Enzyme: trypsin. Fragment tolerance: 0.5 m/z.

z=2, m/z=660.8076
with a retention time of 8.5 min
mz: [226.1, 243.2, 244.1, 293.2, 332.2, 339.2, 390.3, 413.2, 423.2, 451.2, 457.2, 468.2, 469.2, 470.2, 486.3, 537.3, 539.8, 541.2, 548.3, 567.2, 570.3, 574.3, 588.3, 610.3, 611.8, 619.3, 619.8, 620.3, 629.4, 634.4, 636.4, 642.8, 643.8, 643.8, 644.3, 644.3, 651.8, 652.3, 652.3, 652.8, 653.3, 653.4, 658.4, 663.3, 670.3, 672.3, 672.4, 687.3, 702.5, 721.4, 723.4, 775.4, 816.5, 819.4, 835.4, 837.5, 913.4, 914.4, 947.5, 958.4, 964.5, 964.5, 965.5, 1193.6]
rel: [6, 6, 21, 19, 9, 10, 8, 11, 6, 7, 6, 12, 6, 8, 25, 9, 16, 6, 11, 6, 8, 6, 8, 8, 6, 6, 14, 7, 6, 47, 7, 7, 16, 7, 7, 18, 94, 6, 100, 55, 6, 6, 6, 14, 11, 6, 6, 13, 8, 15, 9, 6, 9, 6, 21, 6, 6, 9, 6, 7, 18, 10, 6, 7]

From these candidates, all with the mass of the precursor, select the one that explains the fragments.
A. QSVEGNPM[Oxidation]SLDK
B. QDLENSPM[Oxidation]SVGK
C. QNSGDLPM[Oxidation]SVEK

Answer: B, QDLENSPM[Oxidation]SVGK. Match counts for b and y ions: 0 for A, 9 for B and 3 for C.

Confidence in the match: 0.99
Fragment matches: [(651.8, "precursor-H2O^2"), (634.4, "y6"), (486.3, "b4"), (244.1, "b2"), (835.4, "y8"), (964.5, "y9"), (721.4, "y7"), (687.3, "b6"), (468.2, "b4-H2O"), (670.3, "b6-NH3"), (339.2, "b3-H2O"), (537.3, "y5"), (914.4, "b8-NH3"), (390.3, "y4"), (913.4, "b8-H2O"), (947.5, "y9-NH3"), (226.1, "b2-H2O")]